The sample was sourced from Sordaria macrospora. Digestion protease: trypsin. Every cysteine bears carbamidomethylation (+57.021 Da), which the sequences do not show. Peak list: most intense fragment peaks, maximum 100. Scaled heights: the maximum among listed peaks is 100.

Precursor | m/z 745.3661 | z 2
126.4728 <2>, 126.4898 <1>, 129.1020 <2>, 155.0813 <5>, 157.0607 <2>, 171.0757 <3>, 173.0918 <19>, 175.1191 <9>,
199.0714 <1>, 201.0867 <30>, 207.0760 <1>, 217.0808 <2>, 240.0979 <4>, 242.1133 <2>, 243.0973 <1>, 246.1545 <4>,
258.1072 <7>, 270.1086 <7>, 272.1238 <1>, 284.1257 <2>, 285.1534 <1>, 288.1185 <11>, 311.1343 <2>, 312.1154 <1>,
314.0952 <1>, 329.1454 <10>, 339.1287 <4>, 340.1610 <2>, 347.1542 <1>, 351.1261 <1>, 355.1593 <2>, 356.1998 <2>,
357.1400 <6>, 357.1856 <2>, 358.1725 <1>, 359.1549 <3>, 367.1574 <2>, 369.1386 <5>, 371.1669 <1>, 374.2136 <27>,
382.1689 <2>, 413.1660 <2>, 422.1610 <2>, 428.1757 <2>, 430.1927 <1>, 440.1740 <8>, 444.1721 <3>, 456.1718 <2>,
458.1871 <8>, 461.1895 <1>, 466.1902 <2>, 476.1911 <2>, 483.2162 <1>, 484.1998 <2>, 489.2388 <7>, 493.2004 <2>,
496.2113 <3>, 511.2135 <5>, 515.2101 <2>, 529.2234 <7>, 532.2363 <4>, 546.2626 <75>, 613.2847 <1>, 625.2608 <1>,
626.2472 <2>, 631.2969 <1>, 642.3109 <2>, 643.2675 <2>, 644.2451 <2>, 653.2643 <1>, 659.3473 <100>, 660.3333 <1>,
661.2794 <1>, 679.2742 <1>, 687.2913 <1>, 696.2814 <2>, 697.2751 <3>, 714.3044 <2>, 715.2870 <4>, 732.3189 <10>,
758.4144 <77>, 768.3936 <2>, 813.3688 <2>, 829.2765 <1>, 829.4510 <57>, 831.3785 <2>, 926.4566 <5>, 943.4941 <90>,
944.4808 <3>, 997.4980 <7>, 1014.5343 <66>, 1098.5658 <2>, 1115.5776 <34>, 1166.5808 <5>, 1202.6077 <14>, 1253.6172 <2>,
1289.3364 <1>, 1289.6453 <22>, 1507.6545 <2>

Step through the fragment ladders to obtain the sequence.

The precursor appears at m/z 745.3661 with charge 2+; its neutral mass is 1488.718 Da.

The y ladder begins at 19.018 (water plus a proton) and is read from the C-terminus:
y1 175.1191: +156.1013 = R
y2 246.1545: +71.0354 = A
y3 374.2136: +128.0591 = Q
y4 489.2388: +115.0252 = D
y5 546.2626: +57.0238 = G
y6 659.3473: +113.0847 = L/I
y7 758.4144: +99.0671 = V
y8 829.4510: +71.0366 = A
y9 943.4941: +114.0431 = N
y10 1014.5343: +71.0402 = A
y11 1115.5776: +101.0433 = T
y12 1202.6077: +87.0301 = S
y13 1289.6453: +87.0376 = S
Step from the last y ion to MH+: 200.08 = a gap consistent with A + E

b series, read from the N-terminus, beginning at a proton (1.007):
b2 201.0867: +200.0794 = a gap consistent with A + E
b3 288.1185: +87.0318 = S
b5 476.1911: +188.0726 = a gap consistent with G + M, or S + T
b7 661.2794: +185.0883 = a gap consistent with A + N, or G + Q
b8 732.3189: +71.0395 = A
b9 831.3785: +99.0596 = V

Sequence with mass gaps: [200.0794]SSTANAVLGDQAR. Each L may be isoleucine.

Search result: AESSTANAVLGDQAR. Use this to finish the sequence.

200.0794 Da is AE, whose residues add up to 200.080.
The whole peptide comes to 1488.717 Da, against 1488.718 measured.

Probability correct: 99%
Peak labels: 175.1191 is y1, 246.1545 is y2, 374.2136 is y3, 489.2388 is y4, 546.2626 is y5, 659.3473 is y6, 758.4144 is y7, 829.4510 is y8, 943.4941 is y9, 1014.5343 is y10, 1115.5776 is y11, 1202.6077 is y12, 1289.6453 is y13, 201.0867 is b2, 288.1185 is b3, 476.1911 is b5, 661.2794 is b7, 732.3189 is b8, 831.3785 is b9, 357.1856 is y3-NH3, 642.3109 is y6-NH3, 997.4980 is y10-NH3, 1098.5658 is y11-NH3, 270.1086 is b3-H2O, 357.1400 is b4-H2O, 458.1871 is b5-H2O, 529.2234 is b6-H2O, 643.2675 is b7-H2O, 644.2451 is b7-NH3, 714.3044 is b8-H2O, 715.2870 is b8-NH3, 813.3688 is b9-H2O, 926.4566 is b10-H2O, 173.0918 is a2, 199.0714 is int. ES-H2O, 217.0808 is int. ES, 285.1534 is int. NAV, 347.1542 is int. SSTA, 358.1725 is int. TANA